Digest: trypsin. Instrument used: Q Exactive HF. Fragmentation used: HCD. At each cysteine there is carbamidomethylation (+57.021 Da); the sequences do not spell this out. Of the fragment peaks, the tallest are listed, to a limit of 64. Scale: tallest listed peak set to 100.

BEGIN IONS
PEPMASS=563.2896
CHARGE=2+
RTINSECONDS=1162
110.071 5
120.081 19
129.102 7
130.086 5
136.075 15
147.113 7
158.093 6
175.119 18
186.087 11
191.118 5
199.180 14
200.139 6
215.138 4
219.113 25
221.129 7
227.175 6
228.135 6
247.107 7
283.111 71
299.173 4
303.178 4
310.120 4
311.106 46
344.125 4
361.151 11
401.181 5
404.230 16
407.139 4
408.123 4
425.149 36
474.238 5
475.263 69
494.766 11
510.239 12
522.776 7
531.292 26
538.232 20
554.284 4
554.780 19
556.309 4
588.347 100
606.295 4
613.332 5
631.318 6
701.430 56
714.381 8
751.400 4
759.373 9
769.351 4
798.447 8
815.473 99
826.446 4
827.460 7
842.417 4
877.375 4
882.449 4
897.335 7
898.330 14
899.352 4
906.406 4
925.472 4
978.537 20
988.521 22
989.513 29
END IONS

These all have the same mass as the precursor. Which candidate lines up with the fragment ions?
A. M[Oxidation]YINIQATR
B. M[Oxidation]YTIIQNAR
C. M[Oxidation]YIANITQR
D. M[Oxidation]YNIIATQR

D - M[Oxidation]YNIIATQR. b and y ion matches: 7 for A, 4 for B, 6 for C and 10 for D.

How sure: very strong, 99%
Fragment assignments:
136.075: imm(Y)
158.093: y1-NH3+
175.119: y1+
199.180: internal II-CO
200.139: internal NI-CO
227.175: internal II
228.135: internal NI
247.107: b2-CH4SO+
283.111: a2+
303.178: y2+
311.106: b2+
361.151: b3-CH4SO+
407.139: b3-H2O+
408.123: b3-NH3+
425.149: b3+
474.238: b4-CH4SO+
475.263: y4+
510.239: a4+
531.292: parent-CH4SO++
538.232: b4+
554.284: parent-H2O++
554.780: parent-NH3++
588.347: y5+
701.430: y6+
798.447: y7-NH3+
815.473: y7+
978.537: y8+